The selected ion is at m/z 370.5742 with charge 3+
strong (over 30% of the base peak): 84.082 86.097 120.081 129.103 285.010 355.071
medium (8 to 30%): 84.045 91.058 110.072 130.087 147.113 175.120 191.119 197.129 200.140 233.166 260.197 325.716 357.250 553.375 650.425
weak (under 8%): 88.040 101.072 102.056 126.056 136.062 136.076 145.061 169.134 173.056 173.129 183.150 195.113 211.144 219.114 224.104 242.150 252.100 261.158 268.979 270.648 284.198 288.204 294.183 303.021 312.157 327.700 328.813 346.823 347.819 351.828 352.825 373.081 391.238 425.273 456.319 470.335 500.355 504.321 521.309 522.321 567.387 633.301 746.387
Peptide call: LFAKPPPVIK
Assignment confidence: confident, 98%
Mods: none
Elemental formula: C56H92N12O11
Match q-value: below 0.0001
Protein match: Probable ATP-dependent RNA helicase DHX37 (DHX37, Q8IY37)
Position in protein: 422-431
Protein's organism: Homo sapiens
Precursor neutral mass: 1108.701 Da
What each peak is: 84.082 = Imm-K-NH3; 86.097 = Imm-L/I; 120.081 = Imm-F; 129.103 = y1-H2O+; 130.087 = y1-NH3+; 147.113 = y1+; 233.166 = a2+; 260.197 = y2+; 261.158 = b2+; 294.183 = PPV internal; 325.716 = y6++; 327.700 = b6++; 391.238 = PPPV internal; 456.319 = y4+; 504.321 = PPPVI internal; 553.375 = y5+; 650.425 = y6+

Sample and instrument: The sample originates from Homo sapiens. The sample: treatment: vehicle (DMSO); time: 7 h; method: label-free. Enzyme: trypsin. Dissociation method: HCD.